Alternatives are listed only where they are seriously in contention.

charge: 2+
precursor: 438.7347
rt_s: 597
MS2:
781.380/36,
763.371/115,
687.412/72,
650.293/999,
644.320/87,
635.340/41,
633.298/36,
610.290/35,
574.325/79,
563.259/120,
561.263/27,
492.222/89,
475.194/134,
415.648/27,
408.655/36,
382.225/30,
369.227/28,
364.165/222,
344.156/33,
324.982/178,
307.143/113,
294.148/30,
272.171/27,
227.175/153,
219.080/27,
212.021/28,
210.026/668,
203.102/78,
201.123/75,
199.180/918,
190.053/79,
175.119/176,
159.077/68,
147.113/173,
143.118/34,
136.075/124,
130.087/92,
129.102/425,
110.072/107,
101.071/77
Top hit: LISAQGC[Carbamidomethyl]K
Assignment confidence: very strong
Mods: carbamidomethylation on C7 | Molecular formula: C36H65N11O12S | Monoisotopic mass: 875.4535 Da | Mass error: +1.5 ppm | Order taken from the database: none
Peak annotations:
650.293  y6
199.180  a2
129.102  y1-H2O
364.165  y3
147.113  y1
227.175  b2
475.194  y4-NH3
563.259  y5
763.371  y7
307.143  y2
130.087  y1-NH3
492.222  y4
101.071  Imm-Q
201.123  int. IS
159.077  int. SA
344.156  int. SAQG

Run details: Derived from Homo sapiens. Experimental condition: material: ejaculated spermatozoa. Proteins were cut into peptides with trypsin. Dissociation method: HCD.